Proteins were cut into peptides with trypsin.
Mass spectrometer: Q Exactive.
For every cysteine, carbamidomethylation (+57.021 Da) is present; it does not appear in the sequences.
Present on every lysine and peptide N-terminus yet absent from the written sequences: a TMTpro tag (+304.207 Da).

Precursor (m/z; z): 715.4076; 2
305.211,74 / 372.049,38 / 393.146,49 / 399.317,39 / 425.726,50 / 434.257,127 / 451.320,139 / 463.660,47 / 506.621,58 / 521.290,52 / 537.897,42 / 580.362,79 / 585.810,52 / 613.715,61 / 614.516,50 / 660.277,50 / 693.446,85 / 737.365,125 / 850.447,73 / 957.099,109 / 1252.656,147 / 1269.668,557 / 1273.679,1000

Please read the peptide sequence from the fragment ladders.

A precursor at m/z 715.4076 with charge 2+ means a neutral mass of 1428.801 Da.

y-ion ladder, read starting at the C-terminus, from H2O plus a proton (19.018):
y1 451.320: +432.302 = K(+304.21)
y2 580.362: +129.042 = E
y3 693.446: +113.084 = L/I
Intact peptide (MH+) less the final y ion: 736.36 = an open gap

b series, N-terminal end first, starting from the mass of a proton (1.007):
b1 434.257: +433.250 = E with the terminal +304.21
b2 521.290: +87.033 = S
b4 737.365: +216.075 = a gap that could be D + T, or E + S
b5 850.447: +113.082 = L/I
What is left from the last b ion to MH+ less water: 561.35 = a gap that could be E + K(+304.21)

That gives ES[gap 216.075]LEK; these steps do not settle the rest. L stands for leucine or isoleucine, which have the same mass.

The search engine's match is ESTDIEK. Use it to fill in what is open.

Gap 216.075 -> TD (216.075)
The peptide's calculated mass is 1428.796 Da.

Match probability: 99%
Peak labels: y1+ 451.32, y2+ 580.36, y3+ 693.45, b1+ 434.26, b2+ 521.29, b4+ 737.37, b5+ 850.45